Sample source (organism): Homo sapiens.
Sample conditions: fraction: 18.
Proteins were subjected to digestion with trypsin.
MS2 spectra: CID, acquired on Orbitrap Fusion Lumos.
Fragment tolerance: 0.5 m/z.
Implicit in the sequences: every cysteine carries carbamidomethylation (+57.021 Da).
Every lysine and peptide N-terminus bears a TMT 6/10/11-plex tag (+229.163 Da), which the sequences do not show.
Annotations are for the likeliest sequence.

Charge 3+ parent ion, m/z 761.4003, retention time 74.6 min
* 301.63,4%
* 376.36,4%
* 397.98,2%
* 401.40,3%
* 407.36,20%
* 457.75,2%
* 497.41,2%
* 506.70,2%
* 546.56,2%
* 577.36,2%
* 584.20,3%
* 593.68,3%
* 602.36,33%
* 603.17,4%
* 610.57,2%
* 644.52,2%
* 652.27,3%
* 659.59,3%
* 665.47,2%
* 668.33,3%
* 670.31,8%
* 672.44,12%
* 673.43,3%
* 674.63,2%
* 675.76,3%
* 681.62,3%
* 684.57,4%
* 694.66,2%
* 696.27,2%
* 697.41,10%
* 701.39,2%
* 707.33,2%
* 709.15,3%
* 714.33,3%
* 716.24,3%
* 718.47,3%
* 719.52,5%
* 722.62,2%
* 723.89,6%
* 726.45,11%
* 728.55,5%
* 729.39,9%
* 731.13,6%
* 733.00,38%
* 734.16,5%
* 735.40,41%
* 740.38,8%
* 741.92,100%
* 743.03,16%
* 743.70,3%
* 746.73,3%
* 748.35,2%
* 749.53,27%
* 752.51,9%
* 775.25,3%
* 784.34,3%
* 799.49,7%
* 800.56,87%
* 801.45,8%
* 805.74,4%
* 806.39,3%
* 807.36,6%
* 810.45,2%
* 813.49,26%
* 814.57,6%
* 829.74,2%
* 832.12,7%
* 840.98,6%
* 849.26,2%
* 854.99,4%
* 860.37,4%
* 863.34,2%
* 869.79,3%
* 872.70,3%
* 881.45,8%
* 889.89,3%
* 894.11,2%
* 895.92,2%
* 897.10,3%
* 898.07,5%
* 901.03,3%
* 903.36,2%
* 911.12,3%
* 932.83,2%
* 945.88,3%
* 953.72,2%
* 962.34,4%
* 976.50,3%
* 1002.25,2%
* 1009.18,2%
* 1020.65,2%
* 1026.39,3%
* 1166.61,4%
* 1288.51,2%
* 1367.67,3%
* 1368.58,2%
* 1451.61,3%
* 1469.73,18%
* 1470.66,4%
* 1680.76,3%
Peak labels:
- 376.36: y1
- 602.36: y3
- 813.49: y5
- 407.36: y5++
- 457.75: y6++
- 741.92: y12++
- 672.44: b4
- 800.56: b5
- 1166.61: b9
- 1469.73: b12
- 735.40: b12++
- 1680.76: b14
- 840.98: b14++
- 1367.67: y11-H2O
- 733.00: y12-H2O++
- 726.45: b12-H2O++
- 603.17: y3 13C
- 673.43: b4 13C
- 801.45: b5 13C
- 814.57: y5 13C
- 1470.66: b12 13C
Likeliest peptide: ISLEQPPN(+0.98)GSDTPNPEK
Match confidence: good
Modified residues: deamidation on N8
Molecular formula: C93[13C]8H162N22[15N]2O35
Calculated monoisotopic mass: 2281.1844 Da
Matched intensity: 58%
Backbone bonds with an ion: 7 of 16
Protein: Probable ATP-dependent RNA helicase DDX20 (DDX20, Q9UHI6)
Organism: Homo sapiens
Neutral mass: 2281.179 Da
Stretches of unproven order: I1-E4, P6-G9, S10-D11, P13-N14, P15-E16